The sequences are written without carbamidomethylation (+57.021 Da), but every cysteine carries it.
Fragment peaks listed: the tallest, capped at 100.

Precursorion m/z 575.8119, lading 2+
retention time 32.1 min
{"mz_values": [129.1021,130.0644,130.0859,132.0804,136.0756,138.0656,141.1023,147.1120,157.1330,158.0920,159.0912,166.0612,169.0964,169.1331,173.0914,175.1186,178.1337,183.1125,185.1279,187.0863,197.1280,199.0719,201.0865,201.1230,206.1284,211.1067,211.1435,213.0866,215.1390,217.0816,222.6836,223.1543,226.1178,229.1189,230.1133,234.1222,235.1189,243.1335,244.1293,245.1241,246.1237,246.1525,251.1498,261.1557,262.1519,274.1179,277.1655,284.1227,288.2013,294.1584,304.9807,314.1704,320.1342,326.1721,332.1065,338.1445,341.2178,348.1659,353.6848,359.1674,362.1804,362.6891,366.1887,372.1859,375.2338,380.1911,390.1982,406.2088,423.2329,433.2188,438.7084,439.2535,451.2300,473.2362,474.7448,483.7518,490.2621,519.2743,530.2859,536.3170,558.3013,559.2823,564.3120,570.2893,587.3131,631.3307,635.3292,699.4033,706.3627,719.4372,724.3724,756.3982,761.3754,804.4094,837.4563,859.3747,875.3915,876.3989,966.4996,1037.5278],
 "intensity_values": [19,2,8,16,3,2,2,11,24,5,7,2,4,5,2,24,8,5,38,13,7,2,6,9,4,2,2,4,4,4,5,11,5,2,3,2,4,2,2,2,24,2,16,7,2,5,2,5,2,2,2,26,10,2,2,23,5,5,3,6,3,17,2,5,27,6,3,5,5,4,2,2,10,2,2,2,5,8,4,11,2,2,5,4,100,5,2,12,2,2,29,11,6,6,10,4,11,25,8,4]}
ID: LAELHPDISR
P(correct): 0.99
PTMs: none
Explained intensity: 56%
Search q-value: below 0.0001
From protein: RNA-binding protein 44 (Rbm44, Q3V089)
Location: 964-973
Observed mass: 1149.609 Da
Peak annotations:
mz,ion
157.1330,a2
158.0920,y1-NH3
173.0914,int AE-CO
175.1186,y1
183.1125,int IS-H2O
185.1279,b2
201.0865,int AE
201.1230,int IS
213.0866,int PD
215.1390,int EL-CO
223.1543,int LH-CO
229.1189,int DI
235.1189,int HP
243.1335,int EL
245.1241,y2-NH3
251.1498,int LH
262.1519,y2
294.1584,y5++
314.1704,b3
326.1721,int PDI
353.6848,y6-H2O++
362.1804,int ELH-H2O
362.6891,y6++
375.2338,y3
380.1911,int ELH
451.2300,int AELH
473.2362,y4-NH3
474.7448,y8-H2O++
483.7518,y8++
490.2621,y4
519.2743,y9++
536.3170,a5
564.3120,b5
570.2893,y5-NH3
587.3131,y5
706.3627,y6-H2O
724.3724,y6
837.4563,y7
966.4996,y8
1037.5278,y9

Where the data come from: Organism: Mus musculus. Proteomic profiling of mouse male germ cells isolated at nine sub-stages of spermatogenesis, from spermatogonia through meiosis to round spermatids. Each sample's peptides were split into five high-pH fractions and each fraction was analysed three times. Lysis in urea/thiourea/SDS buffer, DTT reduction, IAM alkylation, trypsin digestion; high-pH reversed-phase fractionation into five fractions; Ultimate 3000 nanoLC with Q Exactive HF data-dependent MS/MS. Conditions of this sample: material: male germ cells; time: round spermatids; fraction: fraction 1. For digestion, trypsin was used. The instrument in this experiment was Q Exactive HF; ions were fragmented by HCD.